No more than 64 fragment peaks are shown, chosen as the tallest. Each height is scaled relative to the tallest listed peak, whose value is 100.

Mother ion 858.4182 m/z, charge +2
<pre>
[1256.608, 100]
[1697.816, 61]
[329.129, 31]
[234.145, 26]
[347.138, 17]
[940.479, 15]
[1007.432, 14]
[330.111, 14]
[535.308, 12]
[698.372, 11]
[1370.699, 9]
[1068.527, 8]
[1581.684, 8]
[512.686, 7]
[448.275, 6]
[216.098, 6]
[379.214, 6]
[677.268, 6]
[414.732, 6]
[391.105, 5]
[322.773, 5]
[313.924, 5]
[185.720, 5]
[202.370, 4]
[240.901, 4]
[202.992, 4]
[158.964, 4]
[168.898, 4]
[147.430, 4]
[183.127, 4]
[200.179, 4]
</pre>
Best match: QSMLSTQNQYSTLSK (high)
Modified residues: none
Molecular formula: C71H118N20O27S
Mass error: +1.3 ppm
Matched intensity: 59%
Bonds covered: 9 of 14
Source protein: Serine/threonine-protein kinase N2 (Pkn2, Q8BWW9)
Observed mass: 1714.822 Da
What each peak is: 216.098 -> b2, 234.145 -> y2, 329.129 -> b3-18, 330.111 -> b3-17, 347.138 -> b3, 448.275 -> y4, 535.308 -> y5, 698.372 -> y6, 940.479 -> y8, 1068.527 -> y9, 1256.608 -> y11

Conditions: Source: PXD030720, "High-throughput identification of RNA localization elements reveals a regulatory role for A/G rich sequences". The sample derives from Mus musculus. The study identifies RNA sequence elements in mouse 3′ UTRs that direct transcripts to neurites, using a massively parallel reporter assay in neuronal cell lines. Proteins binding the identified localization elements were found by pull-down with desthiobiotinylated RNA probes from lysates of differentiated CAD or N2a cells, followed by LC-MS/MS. Recorded for this sample: material: RNA pull-down eluate from differentiated neuronal cell lysate; extract: desthiobiotinylated RNA affinity purification. Proteins were digested with trypsin. Instrument of acquisition: Q Exactive HF. The software merged each recognised isotope cluster into one peak at charge 1.